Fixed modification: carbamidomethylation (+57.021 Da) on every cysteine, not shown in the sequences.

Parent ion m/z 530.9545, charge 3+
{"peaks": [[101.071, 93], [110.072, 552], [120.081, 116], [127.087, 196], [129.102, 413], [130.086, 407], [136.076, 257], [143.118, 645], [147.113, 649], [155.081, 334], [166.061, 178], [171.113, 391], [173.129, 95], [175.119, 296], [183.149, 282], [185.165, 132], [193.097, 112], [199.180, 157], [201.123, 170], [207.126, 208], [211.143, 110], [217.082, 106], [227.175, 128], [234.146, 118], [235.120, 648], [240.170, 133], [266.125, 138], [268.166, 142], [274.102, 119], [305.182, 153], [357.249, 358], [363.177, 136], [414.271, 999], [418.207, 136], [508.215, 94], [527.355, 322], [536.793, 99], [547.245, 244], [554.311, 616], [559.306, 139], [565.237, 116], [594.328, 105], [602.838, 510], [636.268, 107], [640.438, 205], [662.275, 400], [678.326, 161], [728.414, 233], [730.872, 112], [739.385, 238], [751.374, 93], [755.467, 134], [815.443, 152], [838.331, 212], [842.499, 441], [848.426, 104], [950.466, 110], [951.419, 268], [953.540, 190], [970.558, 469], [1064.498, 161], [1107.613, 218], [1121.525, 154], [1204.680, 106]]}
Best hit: LGDTPHQSDIIGPIK 99%
Modifications: none | Formula: C70H115N19O23 | Calculated monoisotopic mass: 1589.8413 Da | Mass error: +0.2 ppm | Matched intensity: 71% | Bond coverage: 12 of 14 | Residues the ladder does not order: D3-T4, P13-I14
Assigned peaks: 147.11 [y1]; 357.25 [y3]; 414.27 [y4]; 527.36 [y5]; 640.44 [y6]; 755.47 [y7]; 842.50 [y8]; 970.56 [y9]; 1107.61 [y10]; 554.31 [y10^2+]; 602.84 [y11^2+]; 739.39 [y14^2+]; 171.11 [b2]; 951.42 [b9]; 1064.50 [b10]; 129.10 [y1-H2O]; 130.09 [y1-NH3]; 594.33 [y11-NH3^2+]; 730.87 [y14-NH3^2+]; 143.12 [a2]; 127.09 [internal GP-CO]; 155.08 [internal GP]; 183.15 [internal PI-CO]; 199.18 [internal II-CO]; 207.13 [internal PH-CO]; 211.14 [internal PI]; 217.08 [internal DT]; 227.18 [internal II]; 235.12 [internal PH]; 266.13 [internal HQ]; 268.17 [internal IGP]; 274.10 [internal GDT]; 363.18 [internal PHQ]; 565.24 [internal PHQSD]; 101.07 [imm. Q]; 110.07 [imm. H]

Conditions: Organism: Methylomonas sp. Experimental condition: strain: DH-1; material: cells; medium: nitrate mineral salts medium with 20% methane. The protein sample was treated with trypsin for digestion. Run on Q Exactive Plus, fragmented with HCD.